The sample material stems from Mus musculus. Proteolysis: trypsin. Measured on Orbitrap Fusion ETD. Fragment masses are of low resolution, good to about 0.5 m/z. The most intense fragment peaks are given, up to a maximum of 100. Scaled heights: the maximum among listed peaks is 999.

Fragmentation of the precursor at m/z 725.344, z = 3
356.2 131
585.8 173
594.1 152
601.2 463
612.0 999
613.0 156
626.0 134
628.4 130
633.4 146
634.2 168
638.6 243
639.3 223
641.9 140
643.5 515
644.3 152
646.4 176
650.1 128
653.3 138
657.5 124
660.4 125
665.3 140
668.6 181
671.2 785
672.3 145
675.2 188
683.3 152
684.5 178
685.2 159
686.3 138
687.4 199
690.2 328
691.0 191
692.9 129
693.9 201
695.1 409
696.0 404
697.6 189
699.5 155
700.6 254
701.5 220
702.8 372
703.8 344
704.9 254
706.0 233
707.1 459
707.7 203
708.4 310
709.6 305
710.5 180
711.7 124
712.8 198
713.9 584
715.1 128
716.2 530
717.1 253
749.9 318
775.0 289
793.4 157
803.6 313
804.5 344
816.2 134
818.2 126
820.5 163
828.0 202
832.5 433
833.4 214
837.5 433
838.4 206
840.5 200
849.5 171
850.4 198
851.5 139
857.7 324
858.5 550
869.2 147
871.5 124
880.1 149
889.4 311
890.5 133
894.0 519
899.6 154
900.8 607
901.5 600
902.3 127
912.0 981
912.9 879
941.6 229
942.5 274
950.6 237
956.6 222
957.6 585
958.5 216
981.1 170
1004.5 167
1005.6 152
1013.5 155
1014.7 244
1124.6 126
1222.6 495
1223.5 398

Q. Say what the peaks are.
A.
356.2  b3-18
585.8  b10(2+)
601.2  y16(3+)
643.5  b11(2+)
671.2  y18(3+)
775.0  y14(2+)
832.5  y15(2+)
837.5  b15(2+)
871.5  y8-18
889.4  y8
890.5  y8 M+1
894.0  b16(2+)
900.8  y16(2+)
950.6  b17(2+)
957.6  y17(2+)
1004.5  y9
1014.7  b18(2+)

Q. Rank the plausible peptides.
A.
#1 YPLHDSARDDDAGMELLQK (0.99)

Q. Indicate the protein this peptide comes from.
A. Stromelysin-1 (Mmp3, P28862), residues 18 to 36.